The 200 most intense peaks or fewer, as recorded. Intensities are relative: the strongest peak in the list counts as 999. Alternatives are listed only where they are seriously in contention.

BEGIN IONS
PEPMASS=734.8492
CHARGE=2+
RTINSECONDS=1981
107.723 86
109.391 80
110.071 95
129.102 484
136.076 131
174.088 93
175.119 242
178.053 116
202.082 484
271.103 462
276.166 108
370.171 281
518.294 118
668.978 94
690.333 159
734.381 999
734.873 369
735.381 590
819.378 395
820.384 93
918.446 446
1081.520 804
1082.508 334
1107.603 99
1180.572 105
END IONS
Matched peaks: 175.119 y1 +R, 276.166 y2 +T, 518.294 y4 +IE, 690.333 y6 +GD, 819.378 y7 +E, 918.446 y8 +V, 1081.520 y9 +Y, 1180.572 y10 +V, 202.082 b2 +NS, 271.103 b3-H2O, 370.171 b4-H2O, 174.088 a2, 136.076 immonium Y, 820.384 y7 isotope
What it could be:
  NSSVYVEGDIETR | confident
Mods: none; Precursor mass error: -0.2 ppm; Intensity explained: 54%; Bond coverage: 9 of 12; Observed mass: 1467.684 Da

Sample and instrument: The proteins were cleaved with trypsin. Mass spectrometer: Q Exactive HF.